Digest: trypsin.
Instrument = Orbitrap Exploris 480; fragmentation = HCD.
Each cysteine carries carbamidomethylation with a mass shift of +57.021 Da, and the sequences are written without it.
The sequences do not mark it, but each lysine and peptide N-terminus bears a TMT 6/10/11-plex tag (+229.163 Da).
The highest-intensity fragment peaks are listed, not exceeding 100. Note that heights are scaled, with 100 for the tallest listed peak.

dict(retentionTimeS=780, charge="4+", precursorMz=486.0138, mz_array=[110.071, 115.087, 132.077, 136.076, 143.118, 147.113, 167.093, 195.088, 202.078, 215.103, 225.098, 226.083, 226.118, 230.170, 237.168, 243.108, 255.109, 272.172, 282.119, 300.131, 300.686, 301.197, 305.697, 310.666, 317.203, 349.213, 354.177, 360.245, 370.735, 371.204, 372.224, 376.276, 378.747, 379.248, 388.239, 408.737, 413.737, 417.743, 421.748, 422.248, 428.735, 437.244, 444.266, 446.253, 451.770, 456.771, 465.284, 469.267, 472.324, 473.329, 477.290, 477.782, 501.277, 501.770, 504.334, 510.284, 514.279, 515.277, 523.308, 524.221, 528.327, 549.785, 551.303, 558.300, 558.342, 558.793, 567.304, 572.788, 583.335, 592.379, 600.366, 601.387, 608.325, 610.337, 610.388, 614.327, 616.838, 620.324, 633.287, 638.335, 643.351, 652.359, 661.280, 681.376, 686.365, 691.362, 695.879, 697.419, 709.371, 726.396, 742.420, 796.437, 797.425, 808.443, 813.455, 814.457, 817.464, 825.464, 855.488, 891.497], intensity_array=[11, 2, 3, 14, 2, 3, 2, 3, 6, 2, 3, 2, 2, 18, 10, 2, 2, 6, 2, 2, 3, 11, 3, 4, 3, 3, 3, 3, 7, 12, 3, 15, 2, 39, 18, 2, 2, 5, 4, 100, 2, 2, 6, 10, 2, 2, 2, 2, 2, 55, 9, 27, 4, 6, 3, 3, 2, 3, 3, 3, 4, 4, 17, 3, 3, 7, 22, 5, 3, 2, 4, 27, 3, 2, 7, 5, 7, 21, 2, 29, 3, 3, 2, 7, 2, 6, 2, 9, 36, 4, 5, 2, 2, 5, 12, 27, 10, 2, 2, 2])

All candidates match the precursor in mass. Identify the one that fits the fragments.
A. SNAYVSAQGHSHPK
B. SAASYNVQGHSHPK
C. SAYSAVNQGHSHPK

Which one? C, SAYSAVNQGHSHPK. The counts of b and y ions that match are 12 for A, 15 for B and 21 for C.

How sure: very high, 99%
Peak identities:
  376.276 y1
  473.329 y2
  237.168 y2(2+)
  610.388 y3
  305.697 y3(2+)
  697.419 y4
  349.213 y4(2+)
  417.743 y5(2+)
  891.497 y6
  446.253 y6(2+)
  510.284 y7(2+)
  567.304 y8(2+)
  616.838 y9(2+)
  652.359 y10(2+)
  695.879 y11(2+)
  317.203 b1
  388.239 b2
  551.303 b3
  638.335 b4
  709.371 b5
  808.443 b6
  592.379 y3-H2O
  408.737 y5-H2O(2+)
  437.244 y6-H2O(2+)
  501.277 y7-H2O(2+)
  501.770 y7-NH3(2+)
  558.300 y8-H2O(2+)
  558.793 y8-NH3(2+)
  608.325 y9-NH3(2+)
  643.351 y10-H2O(2+)
  620.324 b4-H2O
  691.362 b5-H2O
  360.245 a2
  523.308 a3
  610.337 a4
  681.376 a5
  167.093 internal GH-CO
  195.088 internal GH
  225.098 internal HS
  243.108 internal NQ
  282.119 internal GHS
  300.131 internal NQG
  110.071 imm H
  136.076 imm Y
  230.170 intact tag